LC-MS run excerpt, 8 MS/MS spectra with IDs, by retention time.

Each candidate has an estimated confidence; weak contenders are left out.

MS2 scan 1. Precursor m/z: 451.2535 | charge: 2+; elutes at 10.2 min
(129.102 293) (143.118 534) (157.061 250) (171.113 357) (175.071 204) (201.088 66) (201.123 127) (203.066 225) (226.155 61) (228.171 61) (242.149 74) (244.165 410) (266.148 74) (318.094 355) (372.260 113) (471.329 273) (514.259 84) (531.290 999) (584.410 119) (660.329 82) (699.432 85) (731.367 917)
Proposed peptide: SDDIVKPK, good
Mods: none
Formula: C39H68N10O14
Theoretical neutral mass: 900.4916 Da
Share of listed intensity explained: 36%
Fragment annotation:
| m/z | ion |
|---|---|
| 244.17 | y2 |
| 318.09 | b3 |
| 129.10 | y1-H2O |
| 471.33 | y4 |
| 203.07 | b2 |
| 175.07 | a2 |
| 584.41 | y5 |
| 372.26 | y3 |
| 226.16 | y2-H2O |

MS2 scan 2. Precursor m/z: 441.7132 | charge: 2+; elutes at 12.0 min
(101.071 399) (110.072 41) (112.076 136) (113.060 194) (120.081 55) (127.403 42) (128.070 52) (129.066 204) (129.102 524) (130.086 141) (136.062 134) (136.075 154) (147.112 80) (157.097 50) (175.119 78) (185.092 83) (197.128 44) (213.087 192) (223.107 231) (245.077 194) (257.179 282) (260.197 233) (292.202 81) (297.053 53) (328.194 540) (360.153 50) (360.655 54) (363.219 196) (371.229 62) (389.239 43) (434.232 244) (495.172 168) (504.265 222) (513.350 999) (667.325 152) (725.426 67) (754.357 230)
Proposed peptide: GASYDEIK, firm
Mods: none
Formula: C38H59N9O15
Theoretical neutral mass: 881.4131 Da
Share of listed intensity explained: 39%
Fragment annotation:
| m/z | ion |
|---|---|
| 129.10 | y1-H2O |
| 101.07 | a2 |
| 260.20 | y2 |
| 754.36 | y6 |
| 504.27 | y4 |
| 129.07 | b2 |
| 495.17 | int. SYDE |
| 136.08 | immonium Y |
| 667.33 | y5 |
| 130.09 | y1-NH3 |
| 147.11 | y1 |
| 371.23 | y3-H2O |
| 389.24 | y3 |

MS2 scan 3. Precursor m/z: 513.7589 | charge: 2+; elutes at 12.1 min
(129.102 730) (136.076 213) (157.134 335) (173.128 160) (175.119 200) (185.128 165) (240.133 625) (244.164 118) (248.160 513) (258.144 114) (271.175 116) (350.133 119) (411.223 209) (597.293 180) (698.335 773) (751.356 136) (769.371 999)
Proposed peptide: GSLATGEYTK, good
Mods: none
Formula: C44H71N11O17
Theoretical neutral mass: 1025.5029 Da
Share of listed intensity explained: 86%
Fragment annotation:
| m/z | ion |
|---|---|
| 769.37 | y7 |
| 698.34 | y6 |
| 129.10 | y1-H2O |
| 240.13 | b3-H2O |
| 248.16 | y2 |
| 157.13 | int. LA-CO |
| 136.08 | immonium Y |
| 411.22 | y3 |
| 185.13 | int. LA |
| 751.36 | y7-H2O |
| 350.13 | int. GEY |
| 258.14 | b3 |

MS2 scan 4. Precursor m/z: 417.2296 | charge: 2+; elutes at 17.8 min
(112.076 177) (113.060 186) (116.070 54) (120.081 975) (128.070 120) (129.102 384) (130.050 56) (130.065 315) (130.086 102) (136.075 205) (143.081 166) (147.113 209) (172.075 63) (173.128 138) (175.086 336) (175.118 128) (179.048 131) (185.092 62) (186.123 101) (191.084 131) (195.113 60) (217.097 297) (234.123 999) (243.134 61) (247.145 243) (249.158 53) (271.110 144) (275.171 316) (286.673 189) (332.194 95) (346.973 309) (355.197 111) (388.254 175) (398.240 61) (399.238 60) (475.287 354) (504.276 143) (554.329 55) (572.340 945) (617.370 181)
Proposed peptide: NFPSLGAK, good
Mods: none
Formula: C38H60N10O11
Theoretical neutral mass: 832.4443 Da
Share of listed intensity explained: 55%
Fragment annotation:
| m/z | ion |
|---|---|
| 234.12 | a2 |
| 120.08 | immonium F |
| 572.34 | y6 |
| 129.10 | y1-H2O |
| 475.29 | y5 |
| 275.17 | y3 |
| 147.11 | y1 |
| 286.67 | y6 2+ |
| 388.25 | y4 |
| 355.20 | int. PSLG |
| 130.09 | y1-NH3 |
| 185.09 | int. PS |
| 554.33 | y6-H2O |

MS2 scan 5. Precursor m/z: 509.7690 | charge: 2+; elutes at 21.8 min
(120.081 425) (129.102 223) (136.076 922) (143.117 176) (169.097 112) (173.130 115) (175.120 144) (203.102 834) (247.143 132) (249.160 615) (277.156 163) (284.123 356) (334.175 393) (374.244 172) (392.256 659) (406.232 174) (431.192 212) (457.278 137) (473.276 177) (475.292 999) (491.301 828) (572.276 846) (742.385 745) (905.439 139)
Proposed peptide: LYGLPENGR, good
Mods: none
Formula: C45H71N13O14
Theoretical neutral mass: 1017.5243 Da
Share of listed intensity explained: 41%
Fragment annotation:
| m/z | ion |
|---|---|
| 136.08 | immonium Y |
| 572.28 | y5 |
| 742.39 | y7 |
| 249.16 | a2 |
| 334.18 | b3 |
| 277.16 | b2 |
| 175.12 | y1 |
| 905.44 | y8 |

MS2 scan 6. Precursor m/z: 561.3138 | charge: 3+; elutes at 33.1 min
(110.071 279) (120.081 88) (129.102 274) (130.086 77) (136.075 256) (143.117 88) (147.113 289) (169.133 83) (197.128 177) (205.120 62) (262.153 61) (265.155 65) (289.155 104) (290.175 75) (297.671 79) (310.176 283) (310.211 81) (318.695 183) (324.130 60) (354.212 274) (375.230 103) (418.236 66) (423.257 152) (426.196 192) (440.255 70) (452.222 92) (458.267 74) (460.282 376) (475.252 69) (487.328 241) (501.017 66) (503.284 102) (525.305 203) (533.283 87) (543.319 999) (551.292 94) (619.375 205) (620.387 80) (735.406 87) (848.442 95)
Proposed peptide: (+42.01)-SHGKVIAVDNPVIYK, firm
Mods: acetylation on the N-terminus
Formula: C77H124N20O22
Theoretical neutral mass: 1680.9199 Da
Share of listed intensity explained: 42%
Fragment annotation:
| m/z | ion |
|---|---|
| 147.11 | y1 |
| 310.18 | y2 |
| 110.07 | immonium H |
| 129.10 | y1-H2O |
| 136.08 | immonium Y |
| 619.38 | y5 |
| 426.20 | int. VDNP |
| 423.26 | y3 |
| 848.44 | y7 |
| 551.29 | b5 |
| 452.22 | b4 |
| 533.28 | b5-H2O |
| 735.41 | b7 |
| 310.21 | int. PVI |
| 130.09 | y1-NH3 |
| 475.25 | b9 2+ |
| 324.13 | b3 |

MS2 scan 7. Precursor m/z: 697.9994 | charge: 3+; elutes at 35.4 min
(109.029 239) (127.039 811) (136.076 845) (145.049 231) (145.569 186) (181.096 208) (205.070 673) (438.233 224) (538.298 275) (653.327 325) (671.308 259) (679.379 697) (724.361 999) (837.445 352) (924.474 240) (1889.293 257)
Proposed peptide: YQSTKSGDEATSLADYVTR, good
Mods: none
Formula: C88H138N24O35
Theoretical neutral mass: 2090.9756 Da
Share of listed intensity explained: 45%
Fragment annotation:
| m/z | ion |
|---|---|
| 724.36 | y6 |
| 136.08 | immonium Y |
| 837.45 | y7 |
| 653.33 | y5 |
| 538.30 | y4 |
| 924.47 | y8 |

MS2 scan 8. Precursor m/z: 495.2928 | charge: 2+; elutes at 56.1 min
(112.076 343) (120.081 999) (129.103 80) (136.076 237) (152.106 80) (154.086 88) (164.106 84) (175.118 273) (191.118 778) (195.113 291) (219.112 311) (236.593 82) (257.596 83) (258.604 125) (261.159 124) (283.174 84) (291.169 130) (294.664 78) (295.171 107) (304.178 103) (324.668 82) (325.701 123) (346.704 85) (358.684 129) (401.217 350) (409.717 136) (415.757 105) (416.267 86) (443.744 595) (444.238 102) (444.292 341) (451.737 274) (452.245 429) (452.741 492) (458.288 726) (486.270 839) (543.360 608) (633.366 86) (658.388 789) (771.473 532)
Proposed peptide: AFLDVGLVR, good
Mods: none
Formula: C46H76N12O12
Theoretical neutral mass: 988.5706 Da
Share of listed intensity explained: 42%
Fragment annotation:
| m/z | ion |
|---|---|
| 120.08 | immonium F |
| 658.39 | y6 |
| 191.12 | a2 |
| 543.36 | y5 |
| 771.47 | y7 |
| 444.29 | y4 |
| 219.11 | b2 |
| 175.12 | y1 |
| 261.16 | int. FL |

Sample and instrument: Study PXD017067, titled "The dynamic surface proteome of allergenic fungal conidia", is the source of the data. Proteins were cut into peptides with trypsin. Measurements were performed with Q Exactive as the instrument.